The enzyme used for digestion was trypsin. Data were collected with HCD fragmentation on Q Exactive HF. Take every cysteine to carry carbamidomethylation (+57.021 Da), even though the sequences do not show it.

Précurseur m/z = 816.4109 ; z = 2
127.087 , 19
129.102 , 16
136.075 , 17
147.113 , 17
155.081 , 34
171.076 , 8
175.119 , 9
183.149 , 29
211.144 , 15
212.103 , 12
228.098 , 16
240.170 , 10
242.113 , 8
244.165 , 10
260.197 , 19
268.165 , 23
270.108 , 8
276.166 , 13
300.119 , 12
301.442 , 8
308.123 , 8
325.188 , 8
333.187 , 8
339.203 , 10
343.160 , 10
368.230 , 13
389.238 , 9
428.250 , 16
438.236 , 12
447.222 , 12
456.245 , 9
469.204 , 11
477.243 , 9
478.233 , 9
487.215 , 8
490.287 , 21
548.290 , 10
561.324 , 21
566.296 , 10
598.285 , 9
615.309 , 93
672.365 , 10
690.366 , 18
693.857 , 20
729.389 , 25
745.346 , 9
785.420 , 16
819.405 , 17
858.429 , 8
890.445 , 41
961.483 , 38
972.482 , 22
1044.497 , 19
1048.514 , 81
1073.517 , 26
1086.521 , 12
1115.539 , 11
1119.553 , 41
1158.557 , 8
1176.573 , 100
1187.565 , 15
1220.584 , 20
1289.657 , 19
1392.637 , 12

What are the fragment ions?
y1	147.113
y2	260.197
y3	389.238
y4	490.287
y5	561.324
y6	690.366
y7	819.405
y8	890.445
y9	961.483
y10	1048.514
y11	1119.553
y12	1176.573
y13	1289.657
y14^2	693.857
b4	343.160
b5	456.245
y1-H2O	129.102
y12-H2O	1158.557
b2-H2O	171.076
b3-H2O	228.098
b5-H2O	438.236
b7-H2O	566.296
a5	428.250
int GP-CO	127.087
int GP	155.081
int PL-CO	183.149
int PL	211.144
int GPL	268.165
int GPLG	325.188
int PLGA	339.203

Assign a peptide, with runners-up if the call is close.
STGPLGASAAEEATELK
Match confidence: secure, 99%
Also possible: none

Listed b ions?
b4 and b5.